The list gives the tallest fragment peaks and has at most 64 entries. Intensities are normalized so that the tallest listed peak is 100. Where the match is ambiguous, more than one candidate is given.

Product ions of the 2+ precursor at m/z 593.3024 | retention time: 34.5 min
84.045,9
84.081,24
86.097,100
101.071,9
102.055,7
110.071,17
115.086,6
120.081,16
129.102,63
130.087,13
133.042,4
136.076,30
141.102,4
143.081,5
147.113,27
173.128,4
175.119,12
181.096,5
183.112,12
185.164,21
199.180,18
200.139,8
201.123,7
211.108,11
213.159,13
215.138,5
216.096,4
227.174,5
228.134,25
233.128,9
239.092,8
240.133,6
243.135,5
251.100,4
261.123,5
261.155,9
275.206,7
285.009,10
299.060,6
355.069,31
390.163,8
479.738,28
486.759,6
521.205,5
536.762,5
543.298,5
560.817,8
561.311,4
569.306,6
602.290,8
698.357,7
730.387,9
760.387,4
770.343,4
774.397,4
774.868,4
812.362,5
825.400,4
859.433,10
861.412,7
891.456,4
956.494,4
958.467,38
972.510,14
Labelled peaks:
  147.113 y1 +K
  275.206 y2 +K
  569.306 y4 +MY
  698.357 y5 +E
  861.412 y6 +Y
  958.467 y7 +P
  479.738 y7^2
  536.762 y8^2 +N
  228.134 b2 +IN
  129.102 y1-H2O
  130.087 y1-NH3
  211.108 b2-NH3
  200.139 a2
  390.163 internal-PYE
  521.205 internal-PYEM
  812.362 internal-PYEMYK
  84.045 imm(E-H2O)
  84.081 imm(K-NH3)
  86.097 imm(L/I)
  102.055 imm(E)
  136.076 imm(Y)
Candidates, best first:
1. INPYEMYKK: 0.99
Elemental formula: C55H84N12O15S | Mass error: +0.2 ppm | Share of listed intensity explained: 55% | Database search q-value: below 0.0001 | Taxon: Nasonia vitripennis | Observed mass: 1184.590 Da | Residues the ladder does not order: M6-Y7

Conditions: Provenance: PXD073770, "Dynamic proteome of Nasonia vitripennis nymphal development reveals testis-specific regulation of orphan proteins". The specimen is from Nasonia vitripennis. The protease used was trypsin. Measured on Q Exactive HF.